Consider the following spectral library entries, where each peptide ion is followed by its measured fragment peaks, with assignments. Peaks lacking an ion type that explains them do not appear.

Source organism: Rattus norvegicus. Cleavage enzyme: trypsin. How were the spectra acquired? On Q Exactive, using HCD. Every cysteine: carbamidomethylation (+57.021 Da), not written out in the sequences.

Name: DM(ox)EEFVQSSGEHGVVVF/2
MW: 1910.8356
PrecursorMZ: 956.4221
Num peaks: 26
171.150 23 internal-VV-CO
199.072 19 b2-CH4SO
199.145 27 internal-VV
216.098 14 internal-QS
259.094 34 internal-EE
263.070 100 b2
265.156 21 y2
277.087 15 internal-M(ox)E
328.114 19 b3-CH4SO
374.100 9 b3-H2O
392.112 69 b3
457.158 13 b4-CH4SO
503.148 16 b4-H2O
521.154 82 b4
668.223 38 b5
703.294 13 b6-CH4SO
767.294 21 b6
930.472 12 y9
1017.496 47 y10
1127.544 29 y11-H2O
1128.540 35 y11-NH3
1145.552 26 y11
1226.612 24 y12-H2O
1244.612 29 y12
1391.688 29 y13
1647.693 11 b15
Confidence: 99%

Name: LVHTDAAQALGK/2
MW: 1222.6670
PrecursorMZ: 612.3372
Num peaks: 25
147.113 81 y1
185.165 59 a2
186.125 26 y2-H2O
187.109 12 y2-NH3
204.135 100 y2
213.161 19 b2
237.134 24 internal-VH
239.114 38 internal-HT
294.182 47 y6^2
317.218 45 y3
332.209 22 b3-H2O
350.219 88 b3
388.255 40 y4
497.258 47 y10-H2O^2
506.266 73 y10^2
587.344 15 y6
658.388 20 y7
708.365 17 b7
773.418 45 y8
836.421 22 b8
874.458 93 y9
907.472 50 b9
993.529 12 y10-H2O
1002.521 22 b10-H2O
1011.514 53 y10
Confidence: 90%

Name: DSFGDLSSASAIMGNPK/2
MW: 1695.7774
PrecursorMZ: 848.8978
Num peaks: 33
147.113 20 y1
172.072 6 internal-GN
175.072 6 a2
201.124 11 internal-LS
203.065 10 b2
205.098 6 internal-FG
226.155 11 y2-H2O
229.118 9 internal-DL
244.166 42 y2
320.124 58 internal-FGD
332.124 31 b3-H2O
341.184 19 y3-NH3
350.134 9 b3
358.208 10 y3
389.144 8 b4-H2O
407.158 17 b4
415.229 23 y4
504.172 15 b5-H2O
522.182 21 b5
529.238 11 y5-NH3
546.273 34 y5
607.268 7 a6
617.260 8 b6-H2O
635.270 10 b6
659.353 18 y6
730.402 11 y7
817.426 45 y8
888.458 37 y9
975.486 54 y10
1062.526 100 y11
1175.606 24 y12
1290.634 12 y13
1347.653 21 y14
Confidence: 99%

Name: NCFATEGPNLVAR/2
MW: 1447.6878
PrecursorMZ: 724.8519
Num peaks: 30
158.092 11 y1-NH3
173.092 3 internal-AT
175.119 52 y1
184.109 3 internal-PN-CO
212.103 24 internal-PN
219.114 5 internal-FA
228.134 10 internal-NL
246.156 17 y2
247.086 17 a2
258.054 9 b2-NH3
275.081 100 b2
280.111 10 internal-CF-CO
308.107 4 internal-CF
345.226 11 y3
379.144 5 internal-CFA
405.122 7 b3-NH3
422.149 52 b3
458.312 4 y4
476.161 5 b4-NH3
493.183 12 b4
669.403 32 y6
709.402 4 y7-NH3
837.460 6 y8-H2O
855.468 50 y8
956.516 83 y9
1009.538 11 y10-H2O
1027.552 89 y10
1156.603 7 y11-H2O
1157.590 4 y11-NH3
1174.619 80 y11
Confidence: 99%